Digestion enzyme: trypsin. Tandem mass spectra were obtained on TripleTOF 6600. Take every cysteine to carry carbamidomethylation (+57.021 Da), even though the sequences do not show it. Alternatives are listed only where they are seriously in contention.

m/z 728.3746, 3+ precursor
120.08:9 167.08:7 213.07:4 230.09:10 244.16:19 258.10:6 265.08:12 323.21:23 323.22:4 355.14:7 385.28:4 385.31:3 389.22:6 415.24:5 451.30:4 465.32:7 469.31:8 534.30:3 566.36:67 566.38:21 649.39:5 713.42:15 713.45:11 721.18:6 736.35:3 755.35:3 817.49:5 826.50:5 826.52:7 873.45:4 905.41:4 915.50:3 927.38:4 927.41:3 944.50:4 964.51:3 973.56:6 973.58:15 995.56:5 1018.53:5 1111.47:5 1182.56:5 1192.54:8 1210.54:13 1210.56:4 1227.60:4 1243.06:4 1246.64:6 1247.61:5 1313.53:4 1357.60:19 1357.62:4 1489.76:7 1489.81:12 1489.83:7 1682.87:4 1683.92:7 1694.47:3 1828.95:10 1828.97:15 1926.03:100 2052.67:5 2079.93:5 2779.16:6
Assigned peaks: y_18 = 1926.03; y_5 = 566.36; int(PPK) = 323.21; y_2 = 244.16; y_8 = 973.58; y_6 = 713.42; y_17 = 1828.97; a_2 = 230.09; imm. F = 120.08; b_12-18 = 1192.54; y_4 = 469.31; y_7 = 826.52; b_3 = 355.14; b_11 = 1111.47; b_13 = 1357.62; b_12 = 1210.56; b_9 = 927.41
Best match: CPPPELPGGPSVFIFPPKPK + a sodium ion in place of a proton (+21.982 Da) (site open)
Match probability: 0.90
Precursor neutral mass: 2182.102 Da